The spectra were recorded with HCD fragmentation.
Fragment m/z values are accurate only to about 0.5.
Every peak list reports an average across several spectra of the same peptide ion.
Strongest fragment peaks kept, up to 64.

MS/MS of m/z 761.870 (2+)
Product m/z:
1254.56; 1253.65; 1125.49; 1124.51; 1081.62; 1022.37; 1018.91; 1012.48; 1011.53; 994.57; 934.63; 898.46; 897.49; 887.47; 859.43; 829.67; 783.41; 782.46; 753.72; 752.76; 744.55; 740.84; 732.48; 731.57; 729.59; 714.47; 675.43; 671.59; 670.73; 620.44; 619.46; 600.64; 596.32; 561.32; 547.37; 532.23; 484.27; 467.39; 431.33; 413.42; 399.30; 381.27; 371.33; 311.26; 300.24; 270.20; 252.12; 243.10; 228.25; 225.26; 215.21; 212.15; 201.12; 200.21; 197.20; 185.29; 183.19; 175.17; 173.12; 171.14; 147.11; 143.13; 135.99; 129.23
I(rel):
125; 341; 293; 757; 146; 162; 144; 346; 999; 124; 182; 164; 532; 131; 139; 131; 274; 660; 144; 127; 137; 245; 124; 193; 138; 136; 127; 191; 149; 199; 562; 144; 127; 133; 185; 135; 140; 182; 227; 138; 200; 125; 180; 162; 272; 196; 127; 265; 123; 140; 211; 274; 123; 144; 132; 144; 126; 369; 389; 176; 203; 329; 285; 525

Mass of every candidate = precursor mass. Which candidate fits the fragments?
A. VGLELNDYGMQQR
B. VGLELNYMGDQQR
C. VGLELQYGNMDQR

VGLELNDYGMQQR, option A. Compare the matched b and y ions: 10 for A, 8 for B and 6 for C.

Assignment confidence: very strong, 99%
Explained peaks:
129.23 a2
175.17 y1
270.20 b3
371.33 a4
381.27 b4-H2O
399.30 b4
431.33 y3
619.46 y5
620.44 y5+i
782.46 y6
783.41 y6+i
887.47 b8-NH3
897.49 y7
898.46 y7+i
1011.53 y8
1012.48 y8+i
1124.51 y9
1125.49 y9+i
1253.65 y10
1254.56 y10+i